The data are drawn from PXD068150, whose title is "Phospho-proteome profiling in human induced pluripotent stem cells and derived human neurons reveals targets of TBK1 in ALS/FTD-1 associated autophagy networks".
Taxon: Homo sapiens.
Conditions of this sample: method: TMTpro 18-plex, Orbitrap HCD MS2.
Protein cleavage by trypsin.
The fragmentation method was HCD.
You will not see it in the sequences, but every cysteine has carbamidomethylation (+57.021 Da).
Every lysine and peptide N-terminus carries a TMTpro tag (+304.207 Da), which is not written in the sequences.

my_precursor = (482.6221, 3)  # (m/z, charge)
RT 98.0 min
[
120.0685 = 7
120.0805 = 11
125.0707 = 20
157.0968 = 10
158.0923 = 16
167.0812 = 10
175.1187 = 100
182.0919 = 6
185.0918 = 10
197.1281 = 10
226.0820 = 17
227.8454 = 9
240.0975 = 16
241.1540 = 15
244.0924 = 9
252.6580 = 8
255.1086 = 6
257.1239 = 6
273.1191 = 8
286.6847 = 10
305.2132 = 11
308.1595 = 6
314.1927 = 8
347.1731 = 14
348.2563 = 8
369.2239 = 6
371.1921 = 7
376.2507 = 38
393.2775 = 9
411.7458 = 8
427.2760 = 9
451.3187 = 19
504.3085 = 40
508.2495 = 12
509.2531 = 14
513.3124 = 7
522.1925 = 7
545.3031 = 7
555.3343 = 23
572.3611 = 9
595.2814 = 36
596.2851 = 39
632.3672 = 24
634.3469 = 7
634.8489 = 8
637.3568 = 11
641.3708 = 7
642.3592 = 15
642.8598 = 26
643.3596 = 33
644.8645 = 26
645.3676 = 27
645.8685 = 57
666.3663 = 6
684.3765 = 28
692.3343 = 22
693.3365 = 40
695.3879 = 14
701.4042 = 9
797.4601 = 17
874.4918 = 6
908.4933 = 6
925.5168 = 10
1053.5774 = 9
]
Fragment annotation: 175.12 y1 +R | 572.36 y4 +QIR | 286.68 y4++ | 701.40 y5 +E | 376.25 b1 +A | 504.31 b2 +Q | 632.37 b3 +Q | 874.49 b5 +LE | 158.09 y1-NH3 | 314.19 y2-NH3 | 427.28 y3-NH3 | 555.33 y4-NH3 | 684.38 y5-NH3 | 797.46 y6-NH3 | 925.52 y7-NH3 | 1053.58 y8-NH3 | 348.26 a1 | 371.19 internal QLE | 305.21 cleaved tag
Best match: AQQLEQIRR [very high]
Elemental formula: C55[13C]7H109N19[15N]2O18; Calculated monoisotopic mass: 1444.8435 Da; Precursor error: +0.7 ppm; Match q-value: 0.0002; Source protein: Inositol-3-phosphate synthase 1 (ISYNA1, Q9NPH2); Observed mass: 1444.844 Da; Order taken from the database: Q6-R8